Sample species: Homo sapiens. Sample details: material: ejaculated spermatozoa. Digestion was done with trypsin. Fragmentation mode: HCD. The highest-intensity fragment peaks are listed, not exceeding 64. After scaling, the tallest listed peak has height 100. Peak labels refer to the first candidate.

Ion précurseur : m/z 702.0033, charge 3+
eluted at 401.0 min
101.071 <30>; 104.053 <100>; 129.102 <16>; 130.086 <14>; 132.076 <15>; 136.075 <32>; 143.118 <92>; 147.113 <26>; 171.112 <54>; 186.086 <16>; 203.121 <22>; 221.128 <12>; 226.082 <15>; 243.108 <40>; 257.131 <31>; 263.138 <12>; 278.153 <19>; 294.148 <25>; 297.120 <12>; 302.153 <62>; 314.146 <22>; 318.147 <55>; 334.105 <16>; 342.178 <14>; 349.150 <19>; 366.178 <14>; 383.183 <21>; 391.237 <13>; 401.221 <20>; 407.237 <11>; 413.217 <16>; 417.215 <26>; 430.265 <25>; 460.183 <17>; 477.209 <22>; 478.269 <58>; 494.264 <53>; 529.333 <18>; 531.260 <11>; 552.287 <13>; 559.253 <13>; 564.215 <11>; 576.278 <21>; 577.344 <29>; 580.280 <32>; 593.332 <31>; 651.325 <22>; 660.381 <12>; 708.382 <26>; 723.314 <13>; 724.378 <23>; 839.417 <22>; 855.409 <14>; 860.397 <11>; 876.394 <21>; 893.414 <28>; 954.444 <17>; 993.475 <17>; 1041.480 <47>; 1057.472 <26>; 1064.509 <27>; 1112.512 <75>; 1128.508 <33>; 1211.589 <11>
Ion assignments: 147.113: y1 +K; 278.153: y2 +M; 391.237: y3 +L; 478.269: y4 +S; 708.382: y6 +MV; 839.417: y7 +M; 954.444: y8 +D; 1041.480: y9 +S; 1112.512: y10 +A; 1211.589: y11 +V; 171.112: b2 +GL; 318.147: b3 +M[Oxidation]; 417.215: b4 +V; 580.280: b5 +Y; 893.414: b8 +ANQ; 129.102: y1-18; 130.086: y1-17; 876.394: b8-17; 143.118: a2; 552.287: a5; 186.086: int(AN); 243.108: int(NQ); 263.138: int(VY); 314.146: int(ANQ); 334.105: int(SDM); 342.178: int(NQV); 349.150: int(YAN); 413.217: int(ANQV); 477.209: int(YANQ); 101.071: immonium Q; 104.053: immonium M; 136.075: immonium Y
Ranked matches: {"GLM[Oxidation]VYANQVASDMMVSLMK": "firm"}
Intensity explained: 59%
Cleavages seen: 14 of 18
Organism: Homo sapiens